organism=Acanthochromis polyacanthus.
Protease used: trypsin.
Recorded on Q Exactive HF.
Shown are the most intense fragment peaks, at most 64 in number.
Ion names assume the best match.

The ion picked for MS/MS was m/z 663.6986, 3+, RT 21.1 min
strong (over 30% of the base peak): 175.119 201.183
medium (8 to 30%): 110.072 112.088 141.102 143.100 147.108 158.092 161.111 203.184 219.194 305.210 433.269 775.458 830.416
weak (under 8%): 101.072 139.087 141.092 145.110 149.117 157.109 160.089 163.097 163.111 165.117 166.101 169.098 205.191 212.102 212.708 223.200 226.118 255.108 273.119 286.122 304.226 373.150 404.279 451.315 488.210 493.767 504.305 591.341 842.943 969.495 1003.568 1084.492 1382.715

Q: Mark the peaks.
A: 175.119 [y(1)+], 830.416 [y(7)+], 493.767 [y(8)++], 433.269 [b(1)+], 504.305 [b(2)+], 591.341 [b(3)+], 775.458 [b(5)+], 1003.568 [b(7)+], 157.109 [y(1)-H2O+], 158.092 [y(1)-NH3+], 273.119 [y(2)-NH3+], 969.495 [y(8)-NH3+], 141.102 [internal-PA-CO], 169.098 [internal-PA], 226.118 [internal-PQ], 488.210 [internal-PQFD], 101.072 [imm Q], 112.088 [imm R-NH3], 305.210 [tag ion]

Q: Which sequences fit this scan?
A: (+304.21)-QASALIDRPAPQFDR (confidence 0.99)